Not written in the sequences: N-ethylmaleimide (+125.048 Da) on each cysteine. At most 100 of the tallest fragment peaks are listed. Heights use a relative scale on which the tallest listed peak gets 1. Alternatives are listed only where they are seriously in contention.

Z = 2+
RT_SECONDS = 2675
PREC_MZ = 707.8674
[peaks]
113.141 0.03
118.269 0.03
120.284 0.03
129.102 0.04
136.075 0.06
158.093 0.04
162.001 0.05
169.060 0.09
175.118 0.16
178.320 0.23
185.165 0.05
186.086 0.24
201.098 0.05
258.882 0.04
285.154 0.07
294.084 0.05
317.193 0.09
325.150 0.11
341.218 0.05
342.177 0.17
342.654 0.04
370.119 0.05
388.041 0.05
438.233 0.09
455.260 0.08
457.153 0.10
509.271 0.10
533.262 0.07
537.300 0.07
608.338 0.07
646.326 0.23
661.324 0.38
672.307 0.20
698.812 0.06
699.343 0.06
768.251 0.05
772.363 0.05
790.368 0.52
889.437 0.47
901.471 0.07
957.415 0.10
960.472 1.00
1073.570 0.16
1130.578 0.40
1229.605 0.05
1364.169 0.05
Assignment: ANVGIAVEGATDAAR
ID confidence: 98%
Other contenders: nothing close
Mods: none; Monoisotopic mass: 1413.7212 Da; Error: -0.7 ppm; Share of listed intensity explained: 71%; Bonds covered: 10 of 14; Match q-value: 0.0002; Neutral mass: 1413.720 Da; Order not fixed by the main ion series: A1-N2, G9-A10, T11-D12
Fragment ions: y10 960.472 | y8 790.368 | y9 889.437 | y12 1130.578 | y7 661.324 | b2 186.086 | b4 342.177 | y1 175.118 | y11 1073.570 | b4-NH3 325.150 | b6-NH3 509.271 | b5-NH3 438.233 | y3 317.193 | b2-NH3 169.060 | b5 455.260 | b3 285.154 | b7-NH3 608.338 | y5 533.262 | precursor-NH3(2+) 699.343 | y8-H2O 772.363 | internal VGIA 341.218 | a2 158.093

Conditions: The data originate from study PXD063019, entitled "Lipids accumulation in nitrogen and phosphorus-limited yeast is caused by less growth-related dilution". Species listed for the study: Yarrowia lipolytica and Rhodotorula toruloides. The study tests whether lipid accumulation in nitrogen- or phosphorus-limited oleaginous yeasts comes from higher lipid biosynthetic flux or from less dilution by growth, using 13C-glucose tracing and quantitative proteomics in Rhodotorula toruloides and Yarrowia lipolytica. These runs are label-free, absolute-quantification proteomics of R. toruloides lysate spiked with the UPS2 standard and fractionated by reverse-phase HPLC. Sample details: strain: IFO0880; material: cells; method: label-free data-dependent acquisition, Orbitrap Fusion Lumos. The proteins underwent trypsin digestion. The fragments were produced by HCD.